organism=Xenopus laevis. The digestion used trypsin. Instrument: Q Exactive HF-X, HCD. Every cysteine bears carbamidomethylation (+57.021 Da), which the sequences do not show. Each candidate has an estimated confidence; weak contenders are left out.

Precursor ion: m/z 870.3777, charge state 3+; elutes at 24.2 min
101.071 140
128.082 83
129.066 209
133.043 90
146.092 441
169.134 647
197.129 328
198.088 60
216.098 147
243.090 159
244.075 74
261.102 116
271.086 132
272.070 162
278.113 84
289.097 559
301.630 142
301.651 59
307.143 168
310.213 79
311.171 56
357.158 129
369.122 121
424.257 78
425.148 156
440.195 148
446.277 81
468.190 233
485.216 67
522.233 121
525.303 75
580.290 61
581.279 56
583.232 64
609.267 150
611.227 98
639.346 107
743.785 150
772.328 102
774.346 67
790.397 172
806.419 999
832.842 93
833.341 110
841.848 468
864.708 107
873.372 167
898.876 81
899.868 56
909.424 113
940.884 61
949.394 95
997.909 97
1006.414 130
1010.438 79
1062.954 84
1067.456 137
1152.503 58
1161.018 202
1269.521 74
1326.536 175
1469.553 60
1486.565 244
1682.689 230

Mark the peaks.
y2: 307.143
y4: 522.233
y5: 609.267
y6: 772.328
y7: 873.372
y8: 1010.438
y9: 1067.456
y11: 1269.521
y12: 1326.536
y13: 1486.565
y13++: 743.785
y15: 1682.689
y15++: 841.848
y16++: 898.876
y17++: 949.394
y18++: 1006.414
y19++: 1062.954
y21++: 1161.018
y21+++: 774.346
b2: 289.097
b4: 485.216
y10-NH3++: 583.232
y13-NH3: 1469.553
y15-H2O++: 832.842
y15-NH3++: 833.341
y17-NH3++: 940.884
y18-NH3++: 997.909
y21-NH3++: 1152.503
b2-H2O: 271.086
b2-NH3: 272.070
b3-NH3: 369.122
b4-NH3: 468.190
b5-H2O: 580.290
b5-NH3: 581.279
b8-H2O: 909.424
a1: 101.071
a2: 261.102
precursor-NH3+++: 864.708
int PV-CO: 169.134
int PV: 197.129
int NT-H2O: 198.088
int NT: 216.098
int PVI: 310.213
int NPV: 311.171
int CPV: 357.158
int PVIN: 424.257
int PVINT: 525.303
int PVINTN: 639.346
immonium C(cam): 133.043

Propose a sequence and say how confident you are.
  QCPVINTNPVCGSDGHTYSSQCK - 0.99